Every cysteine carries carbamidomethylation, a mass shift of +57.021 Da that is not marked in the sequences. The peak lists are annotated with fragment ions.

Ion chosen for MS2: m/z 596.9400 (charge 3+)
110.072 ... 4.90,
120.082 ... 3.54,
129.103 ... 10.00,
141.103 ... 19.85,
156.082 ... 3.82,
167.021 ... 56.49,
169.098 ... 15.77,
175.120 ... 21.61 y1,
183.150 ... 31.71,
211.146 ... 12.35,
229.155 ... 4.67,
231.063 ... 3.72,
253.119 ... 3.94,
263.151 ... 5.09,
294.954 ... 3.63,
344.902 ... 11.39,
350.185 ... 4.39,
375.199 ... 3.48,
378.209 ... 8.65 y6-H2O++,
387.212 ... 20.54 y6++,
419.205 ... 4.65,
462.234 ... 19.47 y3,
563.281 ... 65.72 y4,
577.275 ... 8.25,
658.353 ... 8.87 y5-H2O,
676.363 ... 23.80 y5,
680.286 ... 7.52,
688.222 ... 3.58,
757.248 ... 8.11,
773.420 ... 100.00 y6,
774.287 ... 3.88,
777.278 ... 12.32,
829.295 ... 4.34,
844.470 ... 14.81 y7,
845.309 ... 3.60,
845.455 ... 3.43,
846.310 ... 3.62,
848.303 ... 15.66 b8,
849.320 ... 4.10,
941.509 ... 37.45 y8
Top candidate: TPDASESCPAPLTTWR
Confidence: fairly high, 90%
Formula: C76H117N21O27S | Share of listed intensity explained: 56% | Cleavages seen: 7 of 15 | From protein: Calmodulin-regulated spectrin-associated protein 1 (CAMSAP1, Q5T5Y3) | Organism: Homo sapiens | Precursor neutral mass: 1787.798 Da | Stretches of unproven order: T1-C8, T14-W15

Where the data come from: Taxonomy: Homo sapiens. Fragmentation type: HCD.